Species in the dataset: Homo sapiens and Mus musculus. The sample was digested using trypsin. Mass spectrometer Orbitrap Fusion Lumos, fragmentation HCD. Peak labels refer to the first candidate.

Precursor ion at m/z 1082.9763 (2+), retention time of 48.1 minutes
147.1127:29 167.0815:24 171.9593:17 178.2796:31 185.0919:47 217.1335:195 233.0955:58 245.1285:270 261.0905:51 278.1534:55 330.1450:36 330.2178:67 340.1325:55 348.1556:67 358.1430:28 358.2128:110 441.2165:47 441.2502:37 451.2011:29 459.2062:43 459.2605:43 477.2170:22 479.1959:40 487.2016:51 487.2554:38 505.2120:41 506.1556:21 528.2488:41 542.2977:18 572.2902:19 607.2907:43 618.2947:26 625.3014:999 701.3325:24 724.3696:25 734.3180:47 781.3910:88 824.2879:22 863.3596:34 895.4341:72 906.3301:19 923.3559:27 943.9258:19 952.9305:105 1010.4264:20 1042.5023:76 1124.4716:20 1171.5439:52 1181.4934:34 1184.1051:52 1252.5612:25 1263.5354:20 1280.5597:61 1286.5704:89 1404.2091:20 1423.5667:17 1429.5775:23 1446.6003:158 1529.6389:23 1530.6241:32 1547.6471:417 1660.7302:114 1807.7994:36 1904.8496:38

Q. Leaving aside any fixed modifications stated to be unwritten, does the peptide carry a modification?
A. Yes, namely carbamidomethylation on C7.

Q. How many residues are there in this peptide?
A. The peptide is 18 residues long.

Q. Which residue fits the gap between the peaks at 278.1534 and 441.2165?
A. The peaks are 163.0631 apart, matching tyrosine (Y) with residue mass 163.0633.

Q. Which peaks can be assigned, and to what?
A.
147.1127 y1
167.0815 internal PS-H2O
185.0919 internal PS
217.1335 internal PF-CO
233.0955 a2
245.1285 internal PF
261.0905 b2
278.1534 y2
330.1450 a3
340.1325 b3-H2O
348.1556 internal PSY
358.1430 b3
358.2128 internal PFI
441.2165 y3
459.2605 internal PFIT
477.2170 a4
479.1959 internal PSYM
487.2016 b4-H2O
505.2120 b4
506.1556 internal TC(cam)DE
528.2488 y4
607.2907 y5-H2O
618.2947 b5
625.3014 y5
701.3325 b6-H2O
724.3696 y6
734.3180 internal PFITC(cam)D
781.3910 y7
895.4341 y8
943.9258 y16-H2O^2
952.9305 y16^2
1042.5023 y9
1171.5439 y10
1286.5704 y11
1423.5667 b12-H2O
1429.5775 y12-NH3
1446.6003 y12
1529.6389 y13-H2O
1530.6241 y13-NH3
1547.6471 y13
1660.7302 y14
1807.7994 y15
1904.8496 y16

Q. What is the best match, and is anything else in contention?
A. EMPFITC(cam)DEFNGVPSYMK (99%)